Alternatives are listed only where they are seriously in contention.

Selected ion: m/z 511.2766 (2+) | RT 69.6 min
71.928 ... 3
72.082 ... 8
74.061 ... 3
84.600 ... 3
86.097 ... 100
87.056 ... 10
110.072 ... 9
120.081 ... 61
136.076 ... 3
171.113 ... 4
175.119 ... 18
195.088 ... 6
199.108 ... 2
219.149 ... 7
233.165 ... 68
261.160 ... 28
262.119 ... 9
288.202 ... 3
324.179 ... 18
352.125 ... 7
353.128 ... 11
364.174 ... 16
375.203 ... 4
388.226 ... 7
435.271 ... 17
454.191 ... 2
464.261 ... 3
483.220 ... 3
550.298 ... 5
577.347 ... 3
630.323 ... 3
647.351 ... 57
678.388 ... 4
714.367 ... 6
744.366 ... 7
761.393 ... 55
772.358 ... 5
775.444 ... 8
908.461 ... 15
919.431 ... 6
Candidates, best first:
* LFNPDFLR: 99%
PTMs: none | Chemical formula: C49H72N12O12 | Calculated mass: 1020.5393 Da | Matched intensity: 79% | Backbone bonds with an ion: 7 of 7 | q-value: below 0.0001 | Protein's organism: Paracoccus denitrificans | Order not shown by the fragments: none
Labelled peaks: {"86.097": "imm(L/I)", "87.056": "imm(N)", "120.081": "imm(F)", "175.119": "y1+", "233.165": "a2+", "261.160": "b2+", "262.119": "int(FN)", "288.202": "y2+", "324.179": "y5++", "375.203": "b3+", "435.271": "y3+", "550.298": "y4+", "630.323": "y5-NH3+", "647.351": "y5+", "744.366": "y6-NH3+", "761.393": "y6+", "908.461": "y7+"}

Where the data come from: The sample was prepared from Paracoccus denitrificans SD1. Sample details: material: cells. Digestion enzyme: trypsin. MS/MS on Orbitrap Exploris 480, fragmentation by HCD.